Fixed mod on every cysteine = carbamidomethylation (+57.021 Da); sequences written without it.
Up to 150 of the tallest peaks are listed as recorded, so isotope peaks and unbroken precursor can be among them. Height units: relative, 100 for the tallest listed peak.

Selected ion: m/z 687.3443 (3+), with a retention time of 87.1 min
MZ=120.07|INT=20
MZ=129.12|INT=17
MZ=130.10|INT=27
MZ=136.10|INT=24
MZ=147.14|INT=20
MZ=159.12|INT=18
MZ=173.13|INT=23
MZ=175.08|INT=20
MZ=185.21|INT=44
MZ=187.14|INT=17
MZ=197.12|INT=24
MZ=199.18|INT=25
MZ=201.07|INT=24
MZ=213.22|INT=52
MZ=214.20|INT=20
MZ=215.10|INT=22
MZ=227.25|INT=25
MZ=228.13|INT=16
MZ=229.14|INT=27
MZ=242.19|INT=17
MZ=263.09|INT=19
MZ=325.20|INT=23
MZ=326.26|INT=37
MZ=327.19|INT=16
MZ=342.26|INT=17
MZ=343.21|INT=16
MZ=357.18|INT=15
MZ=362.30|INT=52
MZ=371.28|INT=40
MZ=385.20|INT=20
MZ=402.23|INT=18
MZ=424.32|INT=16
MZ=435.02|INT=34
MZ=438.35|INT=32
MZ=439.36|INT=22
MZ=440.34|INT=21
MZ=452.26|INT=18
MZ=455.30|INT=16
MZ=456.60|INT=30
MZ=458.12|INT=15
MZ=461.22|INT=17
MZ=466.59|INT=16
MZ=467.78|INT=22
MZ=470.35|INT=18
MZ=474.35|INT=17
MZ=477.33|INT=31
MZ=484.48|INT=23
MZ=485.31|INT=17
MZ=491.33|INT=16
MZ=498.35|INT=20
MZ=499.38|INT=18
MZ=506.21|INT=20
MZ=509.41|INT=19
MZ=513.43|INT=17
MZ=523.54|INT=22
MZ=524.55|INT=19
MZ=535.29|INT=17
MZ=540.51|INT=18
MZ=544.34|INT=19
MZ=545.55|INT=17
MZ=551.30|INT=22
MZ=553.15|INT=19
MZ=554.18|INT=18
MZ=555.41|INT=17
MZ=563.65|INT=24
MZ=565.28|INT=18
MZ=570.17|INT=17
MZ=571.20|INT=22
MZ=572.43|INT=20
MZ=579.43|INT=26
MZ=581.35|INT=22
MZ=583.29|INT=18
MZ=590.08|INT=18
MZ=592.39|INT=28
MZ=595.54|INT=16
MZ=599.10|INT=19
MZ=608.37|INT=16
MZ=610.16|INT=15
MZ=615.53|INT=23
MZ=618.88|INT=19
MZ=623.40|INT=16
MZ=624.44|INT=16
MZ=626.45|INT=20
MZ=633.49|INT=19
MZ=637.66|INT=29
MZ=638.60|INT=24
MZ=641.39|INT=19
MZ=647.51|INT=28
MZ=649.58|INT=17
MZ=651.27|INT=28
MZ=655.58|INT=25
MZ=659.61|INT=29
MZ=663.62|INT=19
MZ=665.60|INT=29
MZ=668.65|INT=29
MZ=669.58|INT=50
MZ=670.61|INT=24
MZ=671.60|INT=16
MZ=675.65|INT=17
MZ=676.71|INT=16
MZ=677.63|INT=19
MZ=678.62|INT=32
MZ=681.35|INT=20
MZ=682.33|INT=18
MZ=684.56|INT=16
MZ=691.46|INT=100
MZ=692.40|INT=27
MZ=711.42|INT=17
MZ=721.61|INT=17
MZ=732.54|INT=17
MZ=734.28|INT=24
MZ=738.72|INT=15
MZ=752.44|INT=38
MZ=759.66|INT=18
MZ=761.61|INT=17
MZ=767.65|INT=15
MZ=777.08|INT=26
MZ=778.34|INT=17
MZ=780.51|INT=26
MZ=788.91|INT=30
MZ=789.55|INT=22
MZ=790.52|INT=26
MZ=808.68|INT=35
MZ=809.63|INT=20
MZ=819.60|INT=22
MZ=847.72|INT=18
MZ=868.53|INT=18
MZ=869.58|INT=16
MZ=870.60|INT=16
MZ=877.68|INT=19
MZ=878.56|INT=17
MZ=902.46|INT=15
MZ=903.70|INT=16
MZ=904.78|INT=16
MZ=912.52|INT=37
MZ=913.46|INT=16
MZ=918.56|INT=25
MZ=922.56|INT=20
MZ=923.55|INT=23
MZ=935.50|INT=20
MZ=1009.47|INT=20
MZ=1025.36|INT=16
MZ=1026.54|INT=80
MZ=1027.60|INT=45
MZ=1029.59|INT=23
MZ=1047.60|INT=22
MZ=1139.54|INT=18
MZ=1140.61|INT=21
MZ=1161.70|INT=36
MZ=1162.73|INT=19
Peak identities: y(9) 1026.54, y(4) 362.30, y(9) 13C 1027.60, b(4) 371.28, y(7) 752.44, y(8) 912.52, b(9) 808.68, y(5) 477.33, y(15)(2+) 788.91, y(6) 592.39, b(5) 484.48, y(9)-NH3 1009.47, y(1) 147.14, b(9) 13C 809.63, y(10) 1139.54, y(8) 13C 913.46
Leading candidate: VTLGLPVGALINCCDN(deam)SGAK - very high
PTMs: deamidation on N16
Chemical formula: C86H146N24O30S2
Theoretical neutral mass: 2059.0078 Da
Error: +1.6 ppm
Matched intensity: 16%
Backbone bonds with an ion: 11 of 19
Protein: Ribosomal protein RPL23 (RPL23, A0A125YJR7)
Protein's organism: Toxoplasma gondii
Stretches of unproven order: V1-G4, P6-A9, S17-A19

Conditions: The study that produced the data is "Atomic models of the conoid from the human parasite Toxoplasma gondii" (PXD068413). The sample derives from Toxoplasma gondii. The protein sample was treated with trypsin for digestion. MS used: Orbitrap Eclipse. The fragment scans are low resolution (about ±0.5 m/z).